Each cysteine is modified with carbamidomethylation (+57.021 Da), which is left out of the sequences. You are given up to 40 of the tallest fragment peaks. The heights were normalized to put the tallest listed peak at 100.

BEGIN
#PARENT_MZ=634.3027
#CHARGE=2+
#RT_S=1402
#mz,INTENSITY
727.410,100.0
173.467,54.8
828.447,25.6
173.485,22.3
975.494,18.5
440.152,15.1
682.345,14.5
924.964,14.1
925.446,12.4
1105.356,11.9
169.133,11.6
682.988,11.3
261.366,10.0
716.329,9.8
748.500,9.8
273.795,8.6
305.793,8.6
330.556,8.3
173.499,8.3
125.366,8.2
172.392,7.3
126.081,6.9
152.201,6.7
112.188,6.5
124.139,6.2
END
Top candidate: YEM[+15.9949]TPEGVAVR
Probability: 90%
Modifications: oxidation on M3
Monoisotopic mass: 1266.5914 Da
Matched intensity: 38%
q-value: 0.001
Organism: Schizosaccharomyces japonicus
Observed mass: 1266.591 Da
Annotation:
- b3+, 440.152
- y7+, 727.410
- y8+, 828.447
- y9+, 975.494

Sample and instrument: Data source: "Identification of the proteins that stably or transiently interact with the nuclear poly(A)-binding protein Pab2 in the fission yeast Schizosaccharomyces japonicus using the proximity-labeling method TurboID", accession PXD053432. Taxon: Schizosaccharomyces japonicus. Cells lysed in RIPA buffer; biotinylated proteins captured on streptavidin beads, trypsin-digested, desalted on SOLAµ plates; label-free nanoLC-MS/MS (Easy-nLC 1200, 60-min C18 gradient) on Orbitrap Fusion; MaxQuant search. The sample: material: vegetative cells; genotype: Pab2-TurboID fusion; treatment: bait: Pab2-TurboID proximity labeling; extract: streptavidin enrichment of biotinylated proteins. Digested with trypsin. Spectra were acquired by HCD fragmentation; the instrument was Orbitrap Fusion.